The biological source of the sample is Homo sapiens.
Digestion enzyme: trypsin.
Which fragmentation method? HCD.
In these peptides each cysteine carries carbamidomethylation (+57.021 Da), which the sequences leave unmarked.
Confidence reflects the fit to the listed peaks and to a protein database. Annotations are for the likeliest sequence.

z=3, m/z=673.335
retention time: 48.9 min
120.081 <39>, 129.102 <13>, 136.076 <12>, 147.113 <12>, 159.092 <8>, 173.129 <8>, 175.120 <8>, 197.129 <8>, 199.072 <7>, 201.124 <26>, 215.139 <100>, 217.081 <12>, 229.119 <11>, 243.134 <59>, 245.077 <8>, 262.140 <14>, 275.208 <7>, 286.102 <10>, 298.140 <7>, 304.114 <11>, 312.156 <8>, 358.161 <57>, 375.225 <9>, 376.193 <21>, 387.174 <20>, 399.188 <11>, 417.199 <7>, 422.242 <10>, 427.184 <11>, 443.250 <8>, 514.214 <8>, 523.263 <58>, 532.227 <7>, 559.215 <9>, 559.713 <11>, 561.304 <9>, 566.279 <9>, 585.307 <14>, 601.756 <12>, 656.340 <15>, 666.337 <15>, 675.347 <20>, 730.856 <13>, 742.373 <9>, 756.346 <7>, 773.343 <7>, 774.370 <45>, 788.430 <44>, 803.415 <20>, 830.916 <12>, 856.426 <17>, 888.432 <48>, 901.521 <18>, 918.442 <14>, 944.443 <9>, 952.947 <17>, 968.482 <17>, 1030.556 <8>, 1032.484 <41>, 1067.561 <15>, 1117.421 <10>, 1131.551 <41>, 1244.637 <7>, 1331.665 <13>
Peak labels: 120.08 immonium F | 129.10 y1-H2O | 136.08 immonium Y | 147.11 y1 | 173.13 internal-LS-CO | 199.07 internal-SE-H2O | 201.12 internal-LS | 215.14 a2 | 217.08 internal-SE | 229.12 internal-DL | 243.13 b2 | 245.08 internal-ED | 275.21 y2 | 286.10 internal-SES-H2O | 304.11 internal-SES | 358.16 b3 | 417.20 internal-LSES | 422.24 y3 | 566.28 y9++ | 585.31 y4 | 656.34 y5 | 666.34 y11++ | 730.86 y12++ | 742.37 y13-CH4SO++ | 756.35 b7-H2O | 774.37 y13++ | 803.42 y6 | 830.92 y14++ | 856.43 y15-CH4SO++ | 888.43 y15++ | 918.44 y7 | 944.44 y16-NH3++ | 952.95 y16++ | 968.48 b9-H2O | 1032.48 y8 | 1131.55 y9 | 1244.64 y10 | 1331.67 y11
Ranked matches:
* LEDLSESIVNDFAYM[Oxidation]KK - 0.90
Explained intensity: 68% | Backbone bonds with an ion: 16 of 16 | Protein: Transmembrane emp24 domain-containing protein 10 (TMED10, P49755) | Organism: Homo sapiens | Observed mass: 2016.983 Da | Order not shown by the fragments: none